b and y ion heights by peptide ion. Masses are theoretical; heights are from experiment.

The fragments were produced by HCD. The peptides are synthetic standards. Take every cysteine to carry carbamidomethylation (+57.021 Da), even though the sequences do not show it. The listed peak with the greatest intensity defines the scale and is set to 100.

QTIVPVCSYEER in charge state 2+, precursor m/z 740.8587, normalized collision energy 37
pico 175.119 intens. 13 y1, pico 230.114 intens. 22 b2, pico 304.162 intens. 12 y2, pico 343.198 intens. 13 b3, pico 433.204 intens. 2 y3,
pico 520.229 intens. 3 y8++, pico 596.267 intens. 2 y4, pico 683.299 intens. 6 y5, pico 843.330 intens. 15 y6, pico 942.399 intens. 8 y7,
pico 1039.451 intens. 100 y8, pico 1138.520 intens. 16 y9, pico 1251.604 intens. 8 y10, pico 1352.651 intens. 1 y11

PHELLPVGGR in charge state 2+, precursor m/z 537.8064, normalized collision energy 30
pico 175.119 intens. 4 y1, pico 235.119 intens. 97 b2, pico 289.162 intens. 8 y3, pico 364.162 intens. 20 b3, pico 477.246 intens. 15 b4,
pico 485.283 intens. 62 y5, pico 489.280 intens. 98 y9++, pico 590.330 intens. 13 b5, pico 598.367 intens. 27 y6, pico 711.451 intens. 51 y7,
pico 840.494 intens. 100 y8, pico 977.553 intens. 8 y9

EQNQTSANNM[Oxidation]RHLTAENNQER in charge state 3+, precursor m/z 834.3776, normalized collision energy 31
pico 175.119 intens. 28 y1, pico 258.108 intens. 32 b2, pico 372.151 intens. 12 b3, pico 660.306 intens. 21 y5, pico 684.342 intens. 18 y11++,
pico 688.290 intens. 5 b6, pico 714.308 intens. 8 b12++, pico 757.860 intens. 8 y12++, pico 789.349 intens. 14 y6, pico 814.882 intens. 17 y13++,
pico 860.386 intens. 33 y7, pico 871.903 intens. 39 y14++, pico 907.422 intens. 45 y15++, pico 950.938 intens. 100 y16++, pico 961.433 intens. 96 y8,
pico 1001.461 intens. 95 y17++, pico 1065.491 intens. 30 y18++, pico 1074.517 intens. 26 y9, pico 1122.512 intens. 78 y19++, pico 1211.576 intens. 11 y10

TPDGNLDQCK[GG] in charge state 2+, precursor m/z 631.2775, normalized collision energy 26
pico 199.108 intens. 18 b2, pico 261.156 intens. 100 y1, pico 314.135 intens. 17 b3, pico 371.156 intens. 5 b4, pico 421.186 intens. 79 y2,
pico 485.199 intens. 16 b5, pico 532.227 intens. 33 y8++, pico 549.245 intens. 26 y3, pico 580.754 intens. 83 y9++, pico 598.283 intens. 29 b6,
pico 664.272 intens. 43 y4, pico 713.310 intens. 56 b7, pico 777.356 intens. 23 y5, pico 841.369 intens. 30 b8, pico 891.399 intens. 8 y6,
pico 948.420 intens. 17 y7, pico 1001.399 intens. 28 b9, pico 1063.447 intens. 26 y8, pico 1160.500 intens. 4 y9

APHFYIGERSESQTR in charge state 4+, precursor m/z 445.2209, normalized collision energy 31
pico 175.119 intens. 7 y1, pico 276.167 intens. 5 y2, pico 306.156 intens. 3 b3, pico 404.225 intens. 3 y3, pico 432.220 intens. 4 y7++,
pico 453.224 intens. 3 b4, pico 491.257 intens. 4 y4, pico 496.741 intens. 5 y8++, pico 525.252 intens. 100 y9++, pico 537.262 intens. 11 y13+++,
pico 569.613 intens. 8 y14+++, pico 581.794 intens. 21 y10++, pico 616.288 intens. 13 b5, pico 707.332 intens. 4 y6, pico 736.860 intens. 18 y12++,
pico 805.390 intens. 3 y13++

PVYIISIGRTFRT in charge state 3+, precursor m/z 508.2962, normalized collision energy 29
pico 197.128 intens. 15 b2, pico 360.192 intens. 4 b3, pico 369.206 intens. 3 y6++, pico 469.264 intens. 3 y8++, pico 525.806 intens. 11 y9++,
pico 582.348 intens. 16 y10++, pico 663.880 intens. 100 y11++, pico 713.414 intens. 26 y12++